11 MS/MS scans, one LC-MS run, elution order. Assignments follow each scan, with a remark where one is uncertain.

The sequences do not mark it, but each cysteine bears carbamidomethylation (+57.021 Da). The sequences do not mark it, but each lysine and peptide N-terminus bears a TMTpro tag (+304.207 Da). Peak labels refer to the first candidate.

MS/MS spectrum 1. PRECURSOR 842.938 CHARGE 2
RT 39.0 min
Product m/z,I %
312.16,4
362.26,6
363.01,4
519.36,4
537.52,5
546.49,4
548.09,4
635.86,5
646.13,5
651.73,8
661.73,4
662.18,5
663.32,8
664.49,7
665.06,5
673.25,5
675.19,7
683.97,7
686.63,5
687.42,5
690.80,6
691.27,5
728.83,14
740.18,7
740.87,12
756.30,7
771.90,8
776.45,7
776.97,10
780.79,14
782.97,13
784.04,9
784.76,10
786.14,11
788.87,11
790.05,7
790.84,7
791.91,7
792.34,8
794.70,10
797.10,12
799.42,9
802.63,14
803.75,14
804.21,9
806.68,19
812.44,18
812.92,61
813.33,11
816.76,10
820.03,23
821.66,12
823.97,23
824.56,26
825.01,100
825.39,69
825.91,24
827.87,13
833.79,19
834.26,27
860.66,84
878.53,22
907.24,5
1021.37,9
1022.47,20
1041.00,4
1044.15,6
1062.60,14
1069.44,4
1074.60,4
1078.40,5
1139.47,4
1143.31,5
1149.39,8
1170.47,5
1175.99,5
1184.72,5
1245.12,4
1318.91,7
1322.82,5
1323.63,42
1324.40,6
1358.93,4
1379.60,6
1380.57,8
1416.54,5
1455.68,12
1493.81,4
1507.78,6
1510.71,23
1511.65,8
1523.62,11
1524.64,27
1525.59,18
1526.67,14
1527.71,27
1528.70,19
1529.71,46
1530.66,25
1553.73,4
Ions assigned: -
Likeliest peptide: no reliable match

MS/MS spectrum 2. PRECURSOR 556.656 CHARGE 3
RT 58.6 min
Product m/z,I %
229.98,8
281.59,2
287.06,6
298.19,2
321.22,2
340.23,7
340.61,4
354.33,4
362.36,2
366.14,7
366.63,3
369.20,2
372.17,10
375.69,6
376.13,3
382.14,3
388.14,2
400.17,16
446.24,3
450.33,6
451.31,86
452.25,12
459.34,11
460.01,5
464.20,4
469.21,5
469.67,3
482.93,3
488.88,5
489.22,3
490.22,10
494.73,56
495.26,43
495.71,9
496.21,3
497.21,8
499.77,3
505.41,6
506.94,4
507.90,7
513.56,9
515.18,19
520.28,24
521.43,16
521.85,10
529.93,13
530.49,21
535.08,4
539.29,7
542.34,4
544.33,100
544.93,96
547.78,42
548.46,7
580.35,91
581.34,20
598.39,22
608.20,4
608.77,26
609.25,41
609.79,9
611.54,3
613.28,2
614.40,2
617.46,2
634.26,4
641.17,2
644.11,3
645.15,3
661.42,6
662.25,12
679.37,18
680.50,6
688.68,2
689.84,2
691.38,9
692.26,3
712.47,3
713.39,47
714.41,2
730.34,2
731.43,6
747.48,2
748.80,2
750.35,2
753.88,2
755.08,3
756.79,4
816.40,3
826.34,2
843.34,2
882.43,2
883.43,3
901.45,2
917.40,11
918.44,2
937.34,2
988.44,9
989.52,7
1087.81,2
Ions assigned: 451.31 [y1], 452.25 [y1 isotope], 459.34 [b6++], 488.88 [y6++], 494.73 [b7++], 544.33 [b8++], 580.35 [y2], 581.34 [y2 isotope], 609.25 [b9++], 661.42 [y3-H2O], 679.37 [y3], 680.50 [y3 isotope], 691.38 [b4], 692.26 [b4 isotope], 750.35 [y4], 917.40 [b6], 918.44 [b6 isotope], 988.44 [b7], 989.52 [b7 isotope]
Likeliest peptide: GITDPEAVEK picked at isotope +1 [confident]
Residues whose order the peaks leave open: G1-D4, P5-E6

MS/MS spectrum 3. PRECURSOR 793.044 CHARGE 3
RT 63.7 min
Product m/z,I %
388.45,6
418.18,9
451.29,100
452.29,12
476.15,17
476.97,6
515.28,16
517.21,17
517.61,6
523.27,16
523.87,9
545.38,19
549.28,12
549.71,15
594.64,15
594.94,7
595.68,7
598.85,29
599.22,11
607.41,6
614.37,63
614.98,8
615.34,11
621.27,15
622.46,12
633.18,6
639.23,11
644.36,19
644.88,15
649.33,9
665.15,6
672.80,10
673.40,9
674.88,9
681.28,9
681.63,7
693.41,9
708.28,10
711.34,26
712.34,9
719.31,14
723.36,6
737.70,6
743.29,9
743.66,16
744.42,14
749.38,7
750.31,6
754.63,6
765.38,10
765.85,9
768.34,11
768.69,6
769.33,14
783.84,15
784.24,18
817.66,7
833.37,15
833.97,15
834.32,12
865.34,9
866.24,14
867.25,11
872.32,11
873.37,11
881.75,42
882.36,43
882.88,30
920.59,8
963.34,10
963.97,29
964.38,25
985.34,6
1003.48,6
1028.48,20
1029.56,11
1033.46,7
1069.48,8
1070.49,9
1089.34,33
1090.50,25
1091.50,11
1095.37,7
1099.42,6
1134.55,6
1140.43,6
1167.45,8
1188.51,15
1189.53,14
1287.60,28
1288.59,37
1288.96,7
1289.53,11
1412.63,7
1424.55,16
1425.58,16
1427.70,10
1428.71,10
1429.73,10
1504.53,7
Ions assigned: 451.29 [y1], 452.29 [y1 isotope], 545.38 [y6++], 594.64 [y7++ or b8++], 614.37 [y2], 644.36 [b9++], 672.80 [b10++], 674.88 [y8++], 711.34 [b4], 712.34 [b4 isotope], 743.29 [y3], 768.34 [b5], 833.37 [y11++], 865.34 [b6], 872.32 [y4], 882.36 [b13++], 963.34 [b14++], 1028.48 [b7], 1029.56 [b7 isotope], 1089.34 [y6], 1090.50 [y6 isotope], 1188.51 [b8 or y7], 1287.60 [b9], 1504.53 [b11]
Likeliest peptide: GGYEGPYCVGCEEYK picked at isotope +1 [confident]
Residues whose order the peaks leave open: G1-E4, C8-V9

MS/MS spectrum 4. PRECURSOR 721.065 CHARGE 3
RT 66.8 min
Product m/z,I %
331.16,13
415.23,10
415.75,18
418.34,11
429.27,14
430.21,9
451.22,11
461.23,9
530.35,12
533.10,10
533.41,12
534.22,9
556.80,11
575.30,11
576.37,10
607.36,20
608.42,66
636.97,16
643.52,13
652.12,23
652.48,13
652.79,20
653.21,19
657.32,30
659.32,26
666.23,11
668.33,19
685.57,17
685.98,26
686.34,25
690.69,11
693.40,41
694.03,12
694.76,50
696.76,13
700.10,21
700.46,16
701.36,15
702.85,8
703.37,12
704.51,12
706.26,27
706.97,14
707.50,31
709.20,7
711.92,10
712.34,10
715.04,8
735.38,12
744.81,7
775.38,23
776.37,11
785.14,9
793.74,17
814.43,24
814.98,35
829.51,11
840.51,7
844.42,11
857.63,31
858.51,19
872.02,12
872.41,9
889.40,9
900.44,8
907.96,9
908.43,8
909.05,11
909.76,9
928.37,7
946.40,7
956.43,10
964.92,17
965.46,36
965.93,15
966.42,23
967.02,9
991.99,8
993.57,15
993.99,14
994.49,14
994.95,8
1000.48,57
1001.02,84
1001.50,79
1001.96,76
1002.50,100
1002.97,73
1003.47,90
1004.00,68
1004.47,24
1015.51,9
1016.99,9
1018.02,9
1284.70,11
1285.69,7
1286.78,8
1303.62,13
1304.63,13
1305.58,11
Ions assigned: 331.16 [b3++], 429.27 [b5++], 461.23 [b1], 556.80 [b8++], 575.30 [y5 or y10++], 636.97 [b9++], 652.48 [y12++], 693.40 [b10++], 715.04 [precursor-H2O+++], 775.38 [y7], 776.37 [y7 isotope], 793.74 [b12++], 814.98 [y15++], 840.51 [b5-NH3], 857.63 [b5], 858.51 [b5 isotope], 900.44 [b14++], 965.46 [b15++], 993.57 [b16++ or b7-H2O], 1303.62 [y12], 1304.63 [y12 isotope]
Likeliest peptide: RAEPVPGTCLTVTLEGR picked at isotope +1 [confident]
Residues whose order the peaks leave open: P4-V5, P6-T8, T11-V12, T13-L14, G16-R17

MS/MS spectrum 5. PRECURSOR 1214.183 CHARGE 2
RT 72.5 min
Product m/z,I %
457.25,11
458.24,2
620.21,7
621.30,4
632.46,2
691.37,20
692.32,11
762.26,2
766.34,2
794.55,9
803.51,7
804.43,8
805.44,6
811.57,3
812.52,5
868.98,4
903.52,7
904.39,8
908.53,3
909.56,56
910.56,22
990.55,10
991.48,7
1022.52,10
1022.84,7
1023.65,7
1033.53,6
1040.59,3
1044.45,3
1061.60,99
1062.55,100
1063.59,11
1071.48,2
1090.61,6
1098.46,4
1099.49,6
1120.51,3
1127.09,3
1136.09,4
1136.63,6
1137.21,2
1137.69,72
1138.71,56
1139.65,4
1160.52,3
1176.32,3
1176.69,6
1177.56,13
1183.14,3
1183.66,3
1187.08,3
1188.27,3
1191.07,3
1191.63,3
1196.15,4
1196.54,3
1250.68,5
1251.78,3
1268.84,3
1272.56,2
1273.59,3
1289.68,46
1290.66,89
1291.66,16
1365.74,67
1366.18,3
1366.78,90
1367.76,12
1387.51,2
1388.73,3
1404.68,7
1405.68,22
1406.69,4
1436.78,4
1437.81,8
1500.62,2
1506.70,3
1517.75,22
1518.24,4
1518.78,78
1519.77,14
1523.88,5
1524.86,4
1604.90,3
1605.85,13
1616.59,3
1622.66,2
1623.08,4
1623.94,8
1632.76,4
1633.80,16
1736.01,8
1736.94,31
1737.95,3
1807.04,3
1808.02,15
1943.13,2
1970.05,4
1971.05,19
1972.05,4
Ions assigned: 457.25 [y4], 458.24 [y4 isotope], 620.21 [y5], 621.30 [y5 isotope], 691.37 [y6], 692.32 [y6 isotope], 794.55 [b2], 804.43 [y7], 903.52 [y8], 909.56 [b3], 910.56 [b3 isotope], 990.55 [y9], 991.48 [y9 isotope], 1022.52 [b4], 1044.45 [y10-NH3], 1061.60 [y10], 1062.55 [b15++], 1137.69 [b5], 1138.71 [b5 isotope], 1176.69 [y11], 1250.68 [b6], 1251.78 [b6 isotope], 1272.56 [y12-NH3], 1289.68 [y12], 1365.74 [b7], 1404.68 [y13], 1436.78 [b8], 1517.75 [y14], 1523.88 [b9], 1524.86 [b9 isotope], 1604.90 [b10-H2O], 1605.85 [b10-NH3], 1632.76 [y15], 1736.01 [b11], 1807.04 [b12], 1970.05 [b13]
Likeliest peptide: GKDIDLDASVIAYGPQR picked at isotope +1 [likely]; or GKDIDLDASVIAYGPQ[Deamidated]R [unlikely]
Deamidation and a 13C precursor both add about 1 Da.

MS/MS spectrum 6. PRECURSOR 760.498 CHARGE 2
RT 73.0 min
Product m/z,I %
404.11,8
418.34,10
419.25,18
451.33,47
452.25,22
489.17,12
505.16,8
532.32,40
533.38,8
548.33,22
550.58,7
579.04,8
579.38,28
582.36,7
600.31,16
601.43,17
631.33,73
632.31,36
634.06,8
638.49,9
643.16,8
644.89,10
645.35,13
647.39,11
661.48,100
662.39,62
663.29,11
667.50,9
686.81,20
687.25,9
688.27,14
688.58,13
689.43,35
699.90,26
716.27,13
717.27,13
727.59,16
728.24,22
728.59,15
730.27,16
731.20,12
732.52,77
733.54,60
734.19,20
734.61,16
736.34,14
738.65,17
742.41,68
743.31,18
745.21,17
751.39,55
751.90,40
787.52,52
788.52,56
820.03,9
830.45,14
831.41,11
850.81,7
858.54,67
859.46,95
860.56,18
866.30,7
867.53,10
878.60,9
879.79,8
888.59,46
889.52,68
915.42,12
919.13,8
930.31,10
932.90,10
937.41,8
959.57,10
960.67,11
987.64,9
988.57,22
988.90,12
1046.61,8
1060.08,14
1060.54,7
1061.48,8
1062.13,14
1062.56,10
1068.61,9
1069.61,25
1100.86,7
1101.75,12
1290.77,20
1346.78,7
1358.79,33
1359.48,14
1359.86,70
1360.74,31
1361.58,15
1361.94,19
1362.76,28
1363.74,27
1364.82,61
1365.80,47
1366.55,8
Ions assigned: 419.25 [b1], 451.33 [y1], 532.32 [b2], 533.38 [b2 isotope], 548.33 [y2], 645.35 [b3], 661.48 [y3], 751.39 [precursor-H2O++], 858.54 [b5], 987.64 [y6], 1068.61 [b7], 1100.86 [y7]
Likeliest peptide: NIIVNIPK picked at isotope +1 [possible]

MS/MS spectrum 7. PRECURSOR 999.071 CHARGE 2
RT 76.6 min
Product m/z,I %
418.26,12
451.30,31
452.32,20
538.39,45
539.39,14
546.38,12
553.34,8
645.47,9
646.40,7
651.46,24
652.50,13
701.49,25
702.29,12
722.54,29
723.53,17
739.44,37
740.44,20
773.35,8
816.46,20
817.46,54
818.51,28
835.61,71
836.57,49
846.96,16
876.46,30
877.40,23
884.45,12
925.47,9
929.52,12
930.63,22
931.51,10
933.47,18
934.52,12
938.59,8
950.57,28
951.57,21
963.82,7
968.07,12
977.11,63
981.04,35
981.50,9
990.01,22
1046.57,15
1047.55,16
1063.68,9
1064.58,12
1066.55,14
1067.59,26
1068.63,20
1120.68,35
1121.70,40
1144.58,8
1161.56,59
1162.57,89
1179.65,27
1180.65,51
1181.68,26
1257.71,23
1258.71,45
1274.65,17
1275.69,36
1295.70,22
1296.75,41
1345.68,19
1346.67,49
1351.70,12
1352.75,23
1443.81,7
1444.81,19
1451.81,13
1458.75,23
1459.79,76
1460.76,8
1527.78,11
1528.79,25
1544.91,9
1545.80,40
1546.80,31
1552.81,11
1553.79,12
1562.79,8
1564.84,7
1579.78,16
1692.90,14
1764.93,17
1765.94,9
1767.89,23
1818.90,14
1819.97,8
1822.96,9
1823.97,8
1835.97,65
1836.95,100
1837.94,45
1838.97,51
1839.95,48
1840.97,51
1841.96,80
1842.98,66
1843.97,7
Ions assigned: 451.30 [y1], 452.32 [b1], 538.39 [y2], 539.39 [y2 isotope], 553.34 [b2], 651.46 [y3], 652.50 [y3 isotope], 722.54 [y4 or y11++], 739.44 [b4], 740.44 [b4 isotope], 835.61 [y5], 836.57 [y5 isotope], 876.46 [b5], 933.47 [b6], 934.52 [b6 isotope], 950.57 [y6], 951.57 [y6 isotope], 1046.57 [b7], 1063.68 [y7], 1120.68 [y8], 1144.58 [b8-NH3], 1161.56 [b8], 1257.71 [y9], 1274.65 [b9], 1345.68 [b10], 1443.81 [y11], 1458.75 [b11], 1527.78 [b12-H2O], 1544.91 [y12], 1545.80 [b12], 1546.80 [b12 isotope]
Likeliest peptide: FTGEHGLDLALSK picked at isotope +1 [confident]
Residues whose order the peaks leave open: G3-E4

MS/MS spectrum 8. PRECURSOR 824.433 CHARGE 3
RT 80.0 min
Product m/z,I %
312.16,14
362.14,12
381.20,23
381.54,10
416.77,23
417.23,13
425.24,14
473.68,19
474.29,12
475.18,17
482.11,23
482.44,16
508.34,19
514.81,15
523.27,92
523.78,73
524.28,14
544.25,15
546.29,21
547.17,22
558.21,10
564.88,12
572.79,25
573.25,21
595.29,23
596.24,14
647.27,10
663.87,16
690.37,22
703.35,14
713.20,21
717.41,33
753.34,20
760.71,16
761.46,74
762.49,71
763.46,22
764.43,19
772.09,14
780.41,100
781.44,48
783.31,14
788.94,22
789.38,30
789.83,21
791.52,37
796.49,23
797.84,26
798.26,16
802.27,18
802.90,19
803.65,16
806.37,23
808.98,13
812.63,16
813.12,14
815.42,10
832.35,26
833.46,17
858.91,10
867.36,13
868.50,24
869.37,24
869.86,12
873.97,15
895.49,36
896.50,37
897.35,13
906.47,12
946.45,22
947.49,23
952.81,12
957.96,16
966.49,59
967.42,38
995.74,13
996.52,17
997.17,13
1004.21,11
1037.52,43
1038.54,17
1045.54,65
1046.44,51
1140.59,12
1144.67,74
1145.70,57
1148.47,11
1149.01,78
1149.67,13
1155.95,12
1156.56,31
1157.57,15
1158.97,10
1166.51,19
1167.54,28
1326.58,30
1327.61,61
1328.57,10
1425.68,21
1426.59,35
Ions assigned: 312.16 [y2], 425.24 [y3], 546.29 [b3], 595.29 [y5], 663.87 [y12++], 690.37 [b5], 717.41 [b12++], 761.46 [b6], 780.41 [y7], 781.44 [y7 isotope], 895.49 [y8], 946.45 [b8], 966.49 [y9], 967.42 [y9 isotope], 1037.52 [y10], 1038.54 [y10 isotope], 1045.54 [b9], 1046.44 [b9 isotope], 1144.67 [b10], 1145.70 [b10 isotope], 1149.01 [b21++], 1166.51 [y11], 1326.58 [y12], 1425.68 [y13]
Likeliest peptide: GLASGAANVVCEAADGQLGLHR picked at isotope +1 [confident]
Residues whose order the peaks leave open: G1-A3, S4-G5, A7-N8, G16-Q17, L18-G19

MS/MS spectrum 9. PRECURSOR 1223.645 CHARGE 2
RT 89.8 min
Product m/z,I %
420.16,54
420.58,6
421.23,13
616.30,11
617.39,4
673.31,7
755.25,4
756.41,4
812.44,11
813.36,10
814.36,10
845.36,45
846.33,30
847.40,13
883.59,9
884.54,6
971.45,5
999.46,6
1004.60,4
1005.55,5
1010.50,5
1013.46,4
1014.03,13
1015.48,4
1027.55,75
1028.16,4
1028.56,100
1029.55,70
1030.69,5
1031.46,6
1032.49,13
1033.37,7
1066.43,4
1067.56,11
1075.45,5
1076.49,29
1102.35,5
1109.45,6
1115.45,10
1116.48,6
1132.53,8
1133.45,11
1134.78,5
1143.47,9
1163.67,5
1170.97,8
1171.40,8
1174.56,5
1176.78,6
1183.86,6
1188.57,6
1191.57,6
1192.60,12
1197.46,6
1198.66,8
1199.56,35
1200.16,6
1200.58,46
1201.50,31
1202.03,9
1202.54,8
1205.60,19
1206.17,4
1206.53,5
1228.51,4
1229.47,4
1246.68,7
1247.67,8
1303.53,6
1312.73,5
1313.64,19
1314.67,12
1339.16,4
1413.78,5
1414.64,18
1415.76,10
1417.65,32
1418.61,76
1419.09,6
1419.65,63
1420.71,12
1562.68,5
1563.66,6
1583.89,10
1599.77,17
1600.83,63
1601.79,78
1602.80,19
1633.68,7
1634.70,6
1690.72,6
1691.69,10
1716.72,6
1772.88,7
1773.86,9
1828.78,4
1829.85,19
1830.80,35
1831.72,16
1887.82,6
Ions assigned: 420.16 [b1], 616.30 [b3], 617.39 [b3 isotope], 673.31 [b4], 812.44 [y8], 845.36 [b6], 846.33 [b6 isotope], 883.59 [y9], 1010.50 [y11-NH3], 1013.46 [b7-H2O], 1027.55 [y11], 1031.46 [b7], 1115.45 [b8-NH3], 1116.48 [b8-NH3 isotope], 1132.53 [b8], 1199.56 [y13], 1228.51 [b9-NH3], 1229.47 [b9-NH3 isotope], 1312.73 [y14], 1413.78 [y15], 1417.65 [b11], 1599.77 [y16], 1828.78 [y19]
Likeliest peptide: DPVGGDWTIGDGSAGPVSLALR picked at isotope +2 [confident]
Residues whose order the peaks leave open: P2-V3, G5-D6, G10-D11, G12-S13, G15-R22

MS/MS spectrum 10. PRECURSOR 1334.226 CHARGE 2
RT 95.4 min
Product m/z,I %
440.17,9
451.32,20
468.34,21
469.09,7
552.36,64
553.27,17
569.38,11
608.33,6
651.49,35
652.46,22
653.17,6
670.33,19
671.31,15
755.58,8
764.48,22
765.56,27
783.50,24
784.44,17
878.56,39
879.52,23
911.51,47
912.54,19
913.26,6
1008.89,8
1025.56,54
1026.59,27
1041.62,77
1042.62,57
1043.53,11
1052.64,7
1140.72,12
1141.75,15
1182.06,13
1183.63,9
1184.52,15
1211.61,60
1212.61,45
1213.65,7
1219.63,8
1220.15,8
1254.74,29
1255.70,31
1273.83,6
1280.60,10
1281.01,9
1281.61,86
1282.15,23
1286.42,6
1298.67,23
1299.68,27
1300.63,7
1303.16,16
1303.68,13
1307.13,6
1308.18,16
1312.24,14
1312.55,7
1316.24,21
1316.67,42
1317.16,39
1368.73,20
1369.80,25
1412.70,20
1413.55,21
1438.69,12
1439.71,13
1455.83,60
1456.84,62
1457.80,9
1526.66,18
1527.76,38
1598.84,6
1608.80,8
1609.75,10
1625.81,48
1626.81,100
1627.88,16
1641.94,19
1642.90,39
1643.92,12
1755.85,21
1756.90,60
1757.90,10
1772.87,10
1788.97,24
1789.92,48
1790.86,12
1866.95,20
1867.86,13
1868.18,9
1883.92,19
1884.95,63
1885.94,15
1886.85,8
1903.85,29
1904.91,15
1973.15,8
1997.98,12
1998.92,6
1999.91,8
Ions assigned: 451.32 [y1], 468.34 [b1], 552.36 [y2], 553.27 [y2 isotope], 569.38 [b2], 651.49 [y3], 670.33 [b3], 755.58 [a4], 764.48 [y4], 783.50 [b4], 878.56 [y5], 879.52 [y5 isotope], 911.51 [b5], 912.54 [b5 isotope], 1025.56 [b6], 1026.59 [b6 isotope], 1041.62 [y6], 1042.62 [y6 isotope], 1140.72 [y7], 1183.63 [a7], 1211.61 [b7], 1212.61 [b7 isotope], 1255.70 [y8], 1280.60 [b8-H2O], 1281.61 [b8-NH3], 1298.67 [b8], 1369.80 [y9], 1412.70 [b9], 1413.55 [b9 isotope], 1456.84 [y10], 1457.80 [y10 isotope], 1527.76 [b10], 1598.84 [a11], 1608.80 [b11-H2O], 1609.75 [b11-NH3], 1625.81 [y11-NH3], 1626.81 [b11], 1627.88 [b11 isotope], 1642.90 [y11], 1643.92 [y11 isotope], 1756.90 [y12], 1757.90 [y12 isotope], 1772.87 [b12-NH3], 1789.92 [b12], 1790.86 [b12 isotope], 1866.95 [y13-H2O], 1867.86 [y13-H2O isotope], 1884.95 [y13], 1903.85 [b13], 1904.91 [b13 isotope], 1997.98 [y14], 1999.91 [b14-NH3]
Likeliest peptide: YTTIQNWSNN[Deamidated]VYNLVTK [unlikely]; or YTTIQNWSNNVYNLVTK picked at isotope +1 [unlikely]; or YTTIQNWSN[Deamidated]NVYNLVTK [unlikely]
Deamidation and a 13C precursor both add about 1 Da.

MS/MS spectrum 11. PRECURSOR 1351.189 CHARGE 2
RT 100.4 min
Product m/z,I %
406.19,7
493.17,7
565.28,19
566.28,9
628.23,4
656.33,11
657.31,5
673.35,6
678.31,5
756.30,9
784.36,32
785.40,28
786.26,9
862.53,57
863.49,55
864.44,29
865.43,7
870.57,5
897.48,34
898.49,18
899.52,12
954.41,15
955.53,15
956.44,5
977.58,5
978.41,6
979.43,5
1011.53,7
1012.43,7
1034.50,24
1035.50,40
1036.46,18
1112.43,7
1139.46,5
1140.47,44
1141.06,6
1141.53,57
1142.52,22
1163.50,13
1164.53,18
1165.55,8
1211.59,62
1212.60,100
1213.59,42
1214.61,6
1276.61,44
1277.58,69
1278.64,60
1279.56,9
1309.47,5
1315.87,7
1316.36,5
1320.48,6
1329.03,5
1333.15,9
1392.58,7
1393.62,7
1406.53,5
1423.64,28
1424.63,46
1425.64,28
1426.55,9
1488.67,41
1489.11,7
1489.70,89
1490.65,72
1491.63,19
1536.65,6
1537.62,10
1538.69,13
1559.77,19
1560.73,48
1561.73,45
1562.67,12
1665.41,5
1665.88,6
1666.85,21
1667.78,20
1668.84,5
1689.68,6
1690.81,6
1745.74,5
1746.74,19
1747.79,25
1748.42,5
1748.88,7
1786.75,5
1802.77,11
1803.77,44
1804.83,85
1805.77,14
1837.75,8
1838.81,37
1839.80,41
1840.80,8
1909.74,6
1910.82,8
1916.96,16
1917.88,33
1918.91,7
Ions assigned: 406.19 [b1], 493.17 [b2], 565.28 [y4], 566.28 [y4 isotope], 628.23 [a3], 656.33 [b3], 657.31 [b3 isotope], 678.31 [y5], 756.30 [a4], 784.36 [b4], 862.53 [y7], 897.48 [b5], 898.49 [b5 isotope], 954.41 [b6], 977.58 [y8], 1011.53 [b7], 1034.50 [y9], 1140.47 [b8], 1163.50 [y10], 1211.59 [b9], 1276.61 [y11], 1423.64 [b11], 1488.67 [y13], 1536.65 [b12], 1559.77 [y14], 1665.88 [b13], 1745.74 [y16], 1802.77 [y17], 1837.75 [b15]
Likeliest peptide: TSYQLGGEAPDIEGDALIGWFR picked at isotope +2 [confident]
Residues whose order the peaks leave open: P10-D11, A16-L17, G19-R22

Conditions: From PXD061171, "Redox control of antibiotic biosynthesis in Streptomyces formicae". Sample organism: Streptomyces formicae. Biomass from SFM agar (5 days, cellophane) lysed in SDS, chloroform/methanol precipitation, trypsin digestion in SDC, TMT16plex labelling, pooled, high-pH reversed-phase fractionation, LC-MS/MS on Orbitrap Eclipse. Experimental condition: material: whole-cell biomass; medium: SFM agar; time: 5 days growth. Protease: trypsin. Instrument: Orbitrap Eclipse (fragmentation by CID). Fragment tolerance: 0.5 m/z.